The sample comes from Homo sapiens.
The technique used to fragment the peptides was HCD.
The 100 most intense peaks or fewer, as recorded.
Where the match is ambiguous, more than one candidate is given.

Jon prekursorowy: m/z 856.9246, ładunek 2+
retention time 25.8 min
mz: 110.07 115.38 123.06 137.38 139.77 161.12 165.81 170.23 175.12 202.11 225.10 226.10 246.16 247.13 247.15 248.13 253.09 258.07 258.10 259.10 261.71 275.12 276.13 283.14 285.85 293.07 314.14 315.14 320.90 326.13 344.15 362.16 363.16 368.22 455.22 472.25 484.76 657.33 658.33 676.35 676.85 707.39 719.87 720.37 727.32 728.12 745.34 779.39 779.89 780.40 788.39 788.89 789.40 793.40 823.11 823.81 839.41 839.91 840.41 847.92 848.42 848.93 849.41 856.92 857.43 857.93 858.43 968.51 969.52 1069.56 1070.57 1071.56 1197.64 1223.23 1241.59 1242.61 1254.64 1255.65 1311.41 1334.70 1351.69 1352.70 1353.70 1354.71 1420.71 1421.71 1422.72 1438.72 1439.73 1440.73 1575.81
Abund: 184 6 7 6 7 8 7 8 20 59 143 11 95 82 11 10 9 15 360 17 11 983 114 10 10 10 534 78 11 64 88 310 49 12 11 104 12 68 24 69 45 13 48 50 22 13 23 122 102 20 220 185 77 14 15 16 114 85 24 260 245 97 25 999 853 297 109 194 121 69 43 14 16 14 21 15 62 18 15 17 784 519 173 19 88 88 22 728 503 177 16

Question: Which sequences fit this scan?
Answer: HHSPGQTPTLGQPEAR
Confidence: 99%
Competing matches: -

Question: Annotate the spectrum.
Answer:
175.12	y1 +R
246.16	y2 +A
472.25	y4 +PE
657.33	y6 +GQ
968.51	y9 +PTL
484.76	y9²⁺
1069.56	y10 +T
1254.64	y12 +GQ
1351.69	y13 +P
676.35	y13²⁺
1438.72	y14 +S
719.87	y14²⁺
788.39	y15²⁺ +H
275.12	b2 +HH
362.16	b3 +S
745.34	b7
1241.59	b12
455.22	y4-NH3
1420.71	y14-H2O
779.39	y15-H2O²⁺
344.15	b3-H2O
727.32	b7-H2O
247.13	a2
847.92	precursor-H2O²⁺
856.92	precursor²⁺
225.10	int. HS
283.14	int. PGQ
110.07	Imm-H
226.10	int. HS iso1
248.13	a2 iso1
276.13	b2 iso1
363.16	b3 iso1
658.33	y6 iso1
676.85	y13²⁺ iso1
720.37	y14²⁺ iso1
779.89	y15-H2O²⁺ iso1
788.89	y15²⁺ iso1
789.40	y15²⁺ iso2
848.42	precursor-H2O²⁺ iso1
848.93	precursor-H2O²⁺ iso2
857.43	precursor²⁺ iso1
857.93	precursor²⁺ iso2
858.43	precursor²⁺ iso3
969.52	y9 iso1
1070.57	y10 iso1
1255.65	y12 iso1
1352.70	y13 iso1
1353.70	y13 iso2
1354.71	y13 iso3
1421.71	y14-H2O iso1
1422.72	y14-H2O iso2
1439.73	y14 iso1
1440.73	y14 iso2

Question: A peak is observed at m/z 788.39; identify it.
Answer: m/z 788.39 is y15²⁺: the last 15 residues (HSPGQTPTLGQPEAR), charge 2+.

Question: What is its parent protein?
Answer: Centrosomal protein of 170 kDa (CEP170, Q5SW79), residues 1527 to 1542; it is shared, with other genes numbering 1.

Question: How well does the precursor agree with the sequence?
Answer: Expected m/z 856.9268; deviation -2.6 ppm.